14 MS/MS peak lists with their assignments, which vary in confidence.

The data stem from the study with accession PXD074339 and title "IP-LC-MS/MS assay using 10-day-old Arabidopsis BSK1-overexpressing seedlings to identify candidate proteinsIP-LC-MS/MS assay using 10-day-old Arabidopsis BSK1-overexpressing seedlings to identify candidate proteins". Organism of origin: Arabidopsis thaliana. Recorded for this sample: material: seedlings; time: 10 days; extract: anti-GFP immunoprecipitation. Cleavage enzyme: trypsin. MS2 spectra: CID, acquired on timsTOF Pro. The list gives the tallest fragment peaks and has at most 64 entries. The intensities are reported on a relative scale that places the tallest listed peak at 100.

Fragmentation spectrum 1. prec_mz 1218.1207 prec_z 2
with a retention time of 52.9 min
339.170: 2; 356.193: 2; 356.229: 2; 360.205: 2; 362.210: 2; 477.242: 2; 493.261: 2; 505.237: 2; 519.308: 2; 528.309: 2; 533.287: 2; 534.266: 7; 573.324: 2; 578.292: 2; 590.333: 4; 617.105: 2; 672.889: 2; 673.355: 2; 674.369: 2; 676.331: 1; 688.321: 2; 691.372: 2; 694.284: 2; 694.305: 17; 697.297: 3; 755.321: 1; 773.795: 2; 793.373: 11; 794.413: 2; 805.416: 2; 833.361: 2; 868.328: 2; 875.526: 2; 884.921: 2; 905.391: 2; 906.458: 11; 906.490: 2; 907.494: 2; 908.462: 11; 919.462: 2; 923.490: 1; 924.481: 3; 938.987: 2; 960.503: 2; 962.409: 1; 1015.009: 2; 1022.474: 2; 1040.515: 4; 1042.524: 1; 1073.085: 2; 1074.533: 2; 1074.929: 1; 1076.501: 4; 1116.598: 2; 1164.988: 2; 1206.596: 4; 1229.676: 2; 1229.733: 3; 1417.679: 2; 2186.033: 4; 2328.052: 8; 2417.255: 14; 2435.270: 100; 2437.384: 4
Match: LIEYATNQC[+57.0215]LPLILVC[+57.0215]SSGGAR
Chance of being right: 90%
Peak assignments: 2435.270 parent | 793.373 y8 | 906.458 y9 | 534.266 y6 | 1206.596 b10 | 590.333 b5 | 1040.515 y19^2+ | 1076.501 b9-NH3 | 694.284 y7 | 691.372 b6 | 1229.676 y12 | 805.416 b7 | 673.355 b6-H2O | 360.205 y4 | 923.490 y17^2+

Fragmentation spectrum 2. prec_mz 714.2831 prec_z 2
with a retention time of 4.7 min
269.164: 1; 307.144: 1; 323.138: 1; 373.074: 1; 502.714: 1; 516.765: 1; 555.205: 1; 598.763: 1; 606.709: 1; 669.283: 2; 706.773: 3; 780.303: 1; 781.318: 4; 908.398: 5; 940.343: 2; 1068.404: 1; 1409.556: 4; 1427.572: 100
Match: KAC[+57.0215]QC[+57.0215]PEC[+57.0215]SC[+57.0215]K
Chance of being right: 90%
Peak assignments: 940.343 y7 | 780.303 y6 | 1068.404 y8 | 307.144 y2

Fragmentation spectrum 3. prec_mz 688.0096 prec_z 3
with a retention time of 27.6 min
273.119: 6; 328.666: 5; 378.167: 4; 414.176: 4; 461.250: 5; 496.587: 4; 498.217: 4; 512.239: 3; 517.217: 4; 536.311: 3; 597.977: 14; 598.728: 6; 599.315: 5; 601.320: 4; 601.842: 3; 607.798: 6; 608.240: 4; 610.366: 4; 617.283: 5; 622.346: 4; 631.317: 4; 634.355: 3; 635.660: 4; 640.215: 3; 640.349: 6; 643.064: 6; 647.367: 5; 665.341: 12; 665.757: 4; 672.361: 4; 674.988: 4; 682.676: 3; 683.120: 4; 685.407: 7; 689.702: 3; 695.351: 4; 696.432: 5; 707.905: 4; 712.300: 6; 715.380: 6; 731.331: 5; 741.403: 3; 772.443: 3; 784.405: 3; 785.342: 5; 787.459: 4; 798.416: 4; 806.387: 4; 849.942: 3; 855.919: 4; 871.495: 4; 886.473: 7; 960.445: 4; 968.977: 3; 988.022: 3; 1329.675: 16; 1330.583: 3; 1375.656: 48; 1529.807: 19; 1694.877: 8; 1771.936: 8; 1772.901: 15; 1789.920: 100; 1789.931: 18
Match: SGQPYTVQTNVFAHGKGDR
Chance of being right: 60%
Peak assignments: 1789.920 y16 | 1375.656 b13-H2O | 1529.807 y14 | 1329.675 y12 | 1772.901 b17 | 665.341 y12^2+ | 1771.936 y16-H2O | 886.473 y16-H2O^2+ | 273.119 b3 | 601.320 y11^2+

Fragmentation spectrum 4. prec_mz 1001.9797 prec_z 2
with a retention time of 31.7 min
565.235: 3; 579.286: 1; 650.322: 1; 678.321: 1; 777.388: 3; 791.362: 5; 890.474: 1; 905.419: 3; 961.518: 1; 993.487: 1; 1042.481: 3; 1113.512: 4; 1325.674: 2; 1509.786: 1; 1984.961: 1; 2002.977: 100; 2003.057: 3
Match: ASGDYAIVIAHNPDSDTTR
Chance of being right: 90%
Peak assignments: 2002.977 parent | 791.362 y7 | 1113.512 y10 | 777.388 b8 | 1042.481 y9 | 905.419 y8 | 565.235 b6 | 1325.674 y12 | 890.474 b9 | 579.286 y5 | 1509.786 y14 | 678.321 b7 | 993.487 parent-NH3^2+ | 650.322 a7 | 961.518 b10

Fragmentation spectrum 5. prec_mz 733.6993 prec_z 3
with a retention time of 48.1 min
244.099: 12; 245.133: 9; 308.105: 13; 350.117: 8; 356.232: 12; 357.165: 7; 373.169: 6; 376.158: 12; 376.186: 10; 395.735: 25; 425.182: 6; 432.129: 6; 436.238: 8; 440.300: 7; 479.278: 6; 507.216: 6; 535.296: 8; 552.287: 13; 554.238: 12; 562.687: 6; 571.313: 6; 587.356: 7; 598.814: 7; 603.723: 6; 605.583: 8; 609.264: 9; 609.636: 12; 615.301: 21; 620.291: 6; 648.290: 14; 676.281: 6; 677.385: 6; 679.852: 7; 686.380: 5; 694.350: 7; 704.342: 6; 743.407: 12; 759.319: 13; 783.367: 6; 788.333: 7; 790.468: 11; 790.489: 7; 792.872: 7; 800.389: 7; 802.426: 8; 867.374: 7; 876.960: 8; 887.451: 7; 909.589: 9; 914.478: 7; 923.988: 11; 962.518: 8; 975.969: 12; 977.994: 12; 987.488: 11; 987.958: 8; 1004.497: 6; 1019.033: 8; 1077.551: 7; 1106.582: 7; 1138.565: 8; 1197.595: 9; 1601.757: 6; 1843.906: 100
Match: LIEPFC[+57.0215]SGVYAGDPSKLSMK
Chance of being right: 60%
Peak assignments: 1843.906 y17 | 395.735 y7^2+ | 598.814 y11^2+ | 887.451 y8-H2O | 800.389 y15^2+

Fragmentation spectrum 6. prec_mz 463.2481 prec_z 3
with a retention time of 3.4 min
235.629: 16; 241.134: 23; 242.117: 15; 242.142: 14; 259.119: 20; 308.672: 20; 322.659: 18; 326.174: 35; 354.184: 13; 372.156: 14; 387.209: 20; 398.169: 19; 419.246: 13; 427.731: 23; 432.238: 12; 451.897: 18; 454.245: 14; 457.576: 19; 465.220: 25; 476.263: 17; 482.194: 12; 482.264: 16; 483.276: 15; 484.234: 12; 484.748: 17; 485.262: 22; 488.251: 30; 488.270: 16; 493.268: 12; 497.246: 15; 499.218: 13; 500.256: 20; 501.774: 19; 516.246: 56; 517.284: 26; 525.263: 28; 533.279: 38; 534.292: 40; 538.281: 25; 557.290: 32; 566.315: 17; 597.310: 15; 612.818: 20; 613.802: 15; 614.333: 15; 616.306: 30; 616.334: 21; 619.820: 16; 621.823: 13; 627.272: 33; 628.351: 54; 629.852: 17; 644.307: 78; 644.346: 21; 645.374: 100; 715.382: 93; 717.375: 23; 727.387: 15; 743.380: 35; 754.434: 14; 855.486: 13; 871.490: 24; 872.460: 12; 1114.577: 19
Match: TREEQVKNQQK
Chance of being right: 90%
Peak assignments: 645.374 y5 | 715.382 a6 | 644.307 b5 | 516.246 b4 | 628.351 y5-NH3 | 743.380 b6 | 627.272 b5-NH3 | 557.290 b9^2+ | 488.251 a4 | 517.284 y4 | 241.134 b2-NH3 | 427.731 b7-NH3^2+ | 387.209 b3 | 612.818 b10-NH3^2+ | 500.256 y4-NH3 | 457.576 parent-NH3^3+ | 322.659 b5^2+ | 484.748 b8-NH3^2+ | 855.486 y7-NH3 | 499.218 b4-NH3 | 493.268 b8^2+

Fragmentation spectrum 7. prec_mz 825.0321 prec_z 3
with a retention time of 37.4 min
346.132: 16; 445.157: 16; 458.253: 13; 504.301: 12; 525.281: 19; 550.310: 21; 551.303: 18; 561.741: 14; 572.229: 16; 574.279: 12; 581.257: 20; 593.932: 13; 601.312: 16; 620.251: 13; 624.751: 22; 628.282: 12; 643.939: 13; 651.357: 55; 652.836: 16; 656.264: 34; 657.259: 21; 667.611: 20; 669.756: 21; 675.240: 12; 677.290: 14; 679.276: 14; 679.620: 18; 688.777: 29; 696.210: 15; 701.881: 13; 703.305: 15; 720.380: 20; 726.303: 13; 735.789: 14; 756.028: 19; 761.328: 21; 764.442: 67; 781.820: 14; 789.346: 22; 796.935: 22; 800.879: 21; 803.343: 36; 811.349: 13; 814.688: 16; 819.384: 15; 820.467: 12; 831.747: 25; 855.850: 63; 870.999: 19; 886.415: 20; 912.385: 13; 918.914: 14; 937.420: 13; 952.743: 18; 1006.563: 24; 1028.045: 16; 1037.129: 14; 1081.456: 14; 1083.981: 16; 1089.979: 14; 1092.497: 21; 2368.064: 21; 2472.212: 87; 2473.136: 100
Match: AKEEDETAC[+57.0215]SGC[+57.0215]ELELTGQAFK
Chance of being right: 90%
Peak assignments: 764.442 y7 | 651.357 y6 | 803.343 b7 | 1006.563 y9 | 669.756 b12^2+ | 550.310 y5 | 886.415 y16^2+ | 781.820 b14-H2O^2+ | 1081.456 b20-H2O^2+

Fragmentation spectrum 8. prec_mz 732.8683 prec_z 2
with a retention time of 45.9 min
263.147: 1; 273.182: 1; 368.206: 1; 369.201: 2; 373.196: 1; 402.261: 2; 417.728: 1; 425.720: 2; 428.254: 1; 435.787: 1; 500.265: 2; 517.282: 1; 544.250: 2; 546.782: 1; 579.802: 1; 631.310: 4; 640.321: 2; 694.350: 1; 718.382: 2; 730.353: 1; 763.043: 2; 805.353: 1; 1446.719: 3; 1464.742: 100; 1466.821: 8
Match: SVWLEDAFDRAR
Chance of being right: 90%
Peak assignments: 1464.742 parent | 631.310 y10-NH3^2+ | 402.261 y3 | 425.720 y7^2+ | 500.265 y4-NH3 | 718.382 y6-NH3 | 368.206 y6^2+ | 517.282 y4 | 730.353 b6 | 373.196 b3 | 546.782 y9^2+

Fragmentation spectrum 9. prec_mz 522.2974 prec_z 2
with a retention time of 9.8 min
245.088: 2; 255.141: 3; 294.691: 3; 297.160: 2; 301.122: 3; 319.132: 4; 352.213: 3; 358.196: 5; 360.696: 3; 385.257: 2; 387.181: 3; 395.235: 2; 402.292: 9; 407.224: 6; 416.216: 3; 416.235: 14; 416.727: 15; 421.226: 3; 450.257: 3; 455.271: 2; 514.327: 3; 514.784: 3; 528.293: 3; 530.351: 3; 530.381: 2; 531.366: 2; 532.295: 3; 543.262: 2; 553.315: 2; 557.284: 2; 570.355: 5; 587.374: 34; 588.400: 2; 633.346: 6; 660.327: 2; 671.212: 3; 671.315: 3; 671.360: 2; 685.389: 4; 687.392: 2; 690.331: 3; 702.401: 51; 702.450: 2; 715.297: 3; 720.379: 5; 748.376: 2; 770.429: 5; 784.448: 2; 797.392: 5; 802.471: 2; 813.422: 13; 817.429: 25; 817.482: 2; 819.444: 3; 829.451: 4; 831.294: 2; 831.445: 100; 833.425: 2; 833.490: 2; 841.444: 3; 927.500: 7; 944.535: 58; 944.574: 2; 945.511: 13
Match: VLEDGQKVR
Chance of being right: 99%
Peak assignments: 831.445 y7 | 944.535 y8 | 702.401 y6 | 587.374 y5 | 402.292 y3 | 927.500 y8-NH3 | 407.224 y7-H2O^2+ | 770.429 b7 | 530.351 y4 | 385.257 y3-NH3

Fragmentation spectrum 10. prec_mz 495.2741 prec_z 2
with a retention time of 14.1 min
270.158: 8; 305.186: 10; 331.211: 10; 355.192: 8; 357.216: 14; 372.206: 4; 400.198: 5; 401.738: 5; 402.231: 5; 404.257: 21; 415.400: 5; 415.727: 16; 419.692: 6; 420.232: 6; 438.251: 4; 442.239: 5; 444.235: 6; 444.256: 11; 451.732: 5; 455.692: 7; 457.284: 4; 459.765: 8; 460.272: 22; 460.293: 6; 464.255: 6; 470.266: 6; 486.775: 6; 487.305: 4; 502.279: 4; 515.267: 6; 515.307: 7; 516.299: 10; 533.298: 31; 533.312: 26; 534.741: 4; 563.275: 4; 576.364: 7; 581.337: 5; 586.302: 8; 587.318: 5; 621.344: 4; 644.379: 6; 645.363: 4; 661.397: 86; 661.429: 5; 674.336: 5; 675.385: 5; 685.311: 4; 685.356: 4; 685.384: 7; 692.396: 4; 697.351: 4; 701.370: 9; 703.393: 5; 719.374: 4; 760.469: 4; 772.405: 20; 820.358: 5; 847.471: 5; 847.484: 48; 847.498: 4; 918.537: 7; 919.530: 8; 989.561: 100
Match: AAWKEVSAK
Chance of being right: 99%
Peak assignments: 661.397 y6 | 533.298 y5 | 404.257 y4 | 772.405 b7 | 415.727 y7-NH3^2+ | 357.216 int KEV | 305.186 y3 | 586.302 b5 | 459.765 y8^2+ | 644.379 y6-NH3 | 515.267 int AWKE | 847.471 y7 | 685.356 b6

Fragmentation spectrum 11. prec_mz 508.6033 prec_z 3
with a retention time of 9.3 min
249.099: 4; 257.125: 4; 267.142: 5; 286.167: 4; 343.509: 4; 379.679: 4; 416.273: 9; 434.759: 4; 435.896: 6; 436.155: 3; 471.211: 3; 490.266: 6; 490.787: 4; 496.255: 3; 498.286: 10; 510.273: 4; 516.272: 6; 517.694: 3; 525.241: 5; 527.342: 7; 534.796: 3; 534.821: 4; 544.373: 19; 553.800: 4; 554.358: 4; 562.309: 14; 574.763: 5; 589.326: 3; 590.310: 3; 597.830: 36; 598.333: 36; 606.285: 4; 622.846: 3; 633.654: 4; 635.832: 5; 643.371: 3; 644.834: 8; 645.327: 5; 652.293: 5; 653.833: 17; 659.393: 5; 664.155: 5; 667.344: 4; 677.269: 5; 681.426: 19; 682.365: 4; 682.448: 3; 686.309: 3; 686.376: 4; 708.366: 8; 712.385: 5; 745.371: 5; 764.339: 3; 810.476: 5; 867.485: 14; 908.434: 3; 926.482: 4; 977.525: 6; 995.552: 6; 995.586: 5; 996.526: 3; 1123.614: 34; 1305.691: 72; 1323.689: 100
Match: TVEAGAQGEHKIQR
Chance of being right: 90%
Peak assignments: 1323.689 y12 | 1305.691 y12-H2O | 598.333 y11^2+ 13C | 597.830 y11^2+ | 1123.614 y10 | 681.426 y5 | 653.833 y12-NH3^2+ | 562.309 y10^2+ | 867.485 y7 | 416.273 y3 | 527.342 y4-NH3 | 995.552 y8 | 810.476 y6 | 553.800 y10-NH3^2+

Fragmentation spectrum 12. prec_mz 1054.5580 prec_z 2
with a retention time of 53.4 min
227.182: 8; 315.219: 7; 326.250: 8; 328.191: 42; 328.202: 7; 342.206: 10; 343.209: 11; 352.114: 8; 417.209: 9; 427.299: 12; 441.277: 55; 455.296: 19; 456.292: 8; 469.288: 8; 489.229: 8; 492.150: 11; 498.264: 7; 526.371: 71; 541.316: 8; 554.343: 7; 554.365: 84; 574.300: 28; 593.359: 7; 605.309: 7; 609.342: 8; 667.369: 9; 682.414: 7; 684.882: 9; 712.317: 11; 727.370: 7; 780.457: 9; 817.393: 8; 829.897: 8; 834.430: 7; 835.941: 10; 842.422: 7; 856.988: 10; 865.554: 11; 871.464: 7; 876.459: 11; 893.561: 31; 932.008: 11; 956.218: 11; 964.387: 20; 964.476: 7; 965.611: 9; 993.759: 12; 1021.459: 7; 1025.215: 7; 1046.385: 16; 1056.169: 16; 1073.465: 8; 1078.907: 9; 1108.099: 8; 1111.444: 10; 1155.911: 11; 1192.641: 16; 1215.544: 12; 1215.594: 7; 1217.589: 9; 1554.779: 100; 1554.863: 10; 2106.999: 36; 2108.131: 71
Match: VLDLLPEIPTDEISPEEAK
Chance of being right: 90%
Peak assignments: 1554.779 y14 | 554.365 b5 | 526.371 a5 | 2108.131 parent | 441.277 b4 | 328.191 b3 | 455.296 int LDLL | 342.206 int LDL | 780.457 b7 | 834.430 y15^2+ | 1215.594 y11

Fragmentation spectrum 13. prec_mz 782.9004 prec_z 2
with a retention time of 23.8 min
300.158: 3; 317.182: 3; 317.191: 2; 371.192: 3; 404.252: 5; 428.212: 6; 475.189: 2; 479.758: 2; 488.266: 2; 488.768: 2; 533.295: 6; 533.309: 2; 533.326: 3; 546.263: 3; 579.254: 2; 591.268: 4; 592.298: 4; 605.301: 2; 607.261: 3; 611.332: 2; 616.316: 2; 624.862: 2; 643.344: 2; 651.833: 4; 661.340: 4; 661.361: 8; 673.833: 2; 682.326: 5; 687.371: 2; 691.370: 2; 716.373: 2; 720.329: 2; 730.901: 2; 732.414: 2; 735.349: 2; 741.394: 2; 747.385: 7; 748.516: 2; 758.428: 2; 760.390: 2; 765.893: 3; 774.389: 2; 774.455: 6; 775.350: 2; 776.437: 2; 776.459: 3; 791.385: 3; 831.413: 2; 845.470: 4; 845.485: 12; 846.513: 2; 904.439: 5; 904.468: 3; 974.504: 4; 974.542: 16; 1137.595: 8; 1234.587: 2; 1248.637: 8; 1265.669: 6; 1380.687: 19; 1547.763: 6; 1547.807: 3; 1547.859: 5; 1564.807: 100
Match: ALDQYEAIQEKEK
Chance of being right: 99%
Peak assignments: 1380.687 y11 | 1137.595 y9 | 661.361 y5 | 747.385 y12^2+ | 428.212 b4 | 533.295 y4 | 682.326 y11-NH3^2+ | 904.439 b8 | 404.252 y3 | 845.470 y7 | 591.268 b5 | 974.504 y8 | 300.158 b3 | 371.192 int IQE | 643.344 y5-H2O | 720.329 b6 | 774.389 parent-NH3^2+

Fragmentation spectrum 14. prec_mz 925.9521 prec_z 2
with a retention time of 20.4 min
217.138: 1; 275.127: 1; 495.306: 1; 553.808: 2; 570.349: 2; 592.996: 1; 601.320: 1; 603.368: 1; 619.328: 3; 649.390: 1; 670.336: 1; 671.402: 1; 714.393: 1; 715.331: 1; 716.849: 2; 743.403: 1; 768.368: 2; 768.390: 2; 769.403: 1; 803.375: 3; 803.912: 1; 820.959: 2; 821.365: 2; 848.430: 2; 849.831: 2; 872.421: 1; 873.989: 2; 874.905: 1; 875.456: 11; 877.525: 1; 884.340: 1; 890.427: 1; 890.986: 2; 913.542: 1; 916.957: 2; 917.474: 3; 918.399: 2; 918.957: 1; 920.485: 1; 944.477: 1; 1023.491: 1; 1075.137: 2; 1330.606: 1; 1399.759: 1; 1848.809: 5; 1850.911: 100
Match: MLATQEESIQTDKSGGR
Chance of being right: 90%
Peak assignments: 619.328 y6 | 803.375 b7 | 916.957 parent-H2O^2+ | 848.430 y8 | 768.368 y14^2+ | 217.138 a2 | 944.477 y9-NH3 | 1330.606 b12-NH3